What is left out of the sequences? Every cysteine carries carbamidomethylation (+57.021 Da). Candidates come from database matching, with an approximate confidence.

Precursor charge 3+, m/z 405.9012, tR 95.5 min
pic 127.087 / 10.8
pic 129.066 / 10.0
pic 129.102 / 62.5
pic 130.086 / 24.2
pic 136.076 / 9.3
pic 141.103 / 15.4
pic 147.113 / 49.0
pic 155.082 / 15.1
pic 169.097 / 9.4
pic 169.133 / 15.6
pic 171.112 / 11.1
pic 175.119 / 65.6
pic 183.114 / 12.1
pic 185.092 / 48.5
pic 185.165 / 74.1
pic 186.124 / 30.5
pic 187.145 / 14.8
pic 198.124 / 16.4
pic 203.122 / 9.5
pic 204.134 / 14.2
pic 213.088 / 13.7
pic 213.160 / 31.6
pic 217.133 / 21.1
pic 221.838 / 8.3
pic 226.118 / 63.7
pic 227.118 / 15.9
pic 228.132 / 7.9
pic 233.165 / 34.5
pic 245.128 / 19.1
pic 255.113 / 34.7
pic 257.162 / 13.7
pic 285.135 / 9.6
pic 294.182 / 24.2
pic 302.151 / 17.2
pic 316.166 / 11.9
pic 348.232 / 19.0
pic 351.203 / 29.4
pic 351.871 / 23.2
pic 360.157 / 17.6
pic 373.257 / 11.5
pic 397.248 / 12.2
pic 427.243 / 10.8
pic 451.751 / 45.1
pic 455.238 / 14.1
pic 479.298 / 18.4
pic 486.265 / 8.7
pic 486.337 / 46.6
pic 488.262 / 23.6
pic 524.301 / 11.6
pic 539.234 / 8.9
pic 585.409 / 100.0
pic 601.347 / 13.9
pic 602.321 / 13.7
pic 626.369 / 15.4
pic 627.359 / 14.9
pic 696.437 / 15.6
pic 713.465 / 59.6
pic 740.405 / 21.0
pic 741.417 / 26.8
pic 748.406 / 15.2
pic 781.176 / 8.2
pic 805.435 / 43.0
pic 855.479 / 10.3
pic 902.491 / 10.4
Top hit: VLTPGFLHFGK
Match probability: 99%
Modified residues: none
Elemental formula: C60H90N14O13
Backbone bonds with an ion: 8 of 10
From protein: 4-hydroxy-4-methyl-2-oxoglutarate aldolase (rraA, Q1LNL1)
Protein positions: 27-37
Observed mass: 1214.682 Da
Stretches of unproven order: V1-L2, G5-F6
Explained peaks: 129.102 (y1-H2O), 130.086 (y1-NH3), 147.113 (y1), 185.165 (a2), 186.124 (y2-H2O), 204.134 (y2), 213.160 (b2), 302.151 (int. PGF), 351.203 (y3), 451.751 (y8++), 455.238 (int. GFLH), 488.262 (y4), 601.347 (y5), 805.435 (y7), 902.491 (y8)

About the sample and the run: The sample originates from Cupriavidus metallidurans CH34. Recorded for this sample: medium: Tris-buffered mineral salt medium with sodium gluconate. Digest: trypsin. Mass spectrometer Orbitrap Exploris 480, fragmentation HCD.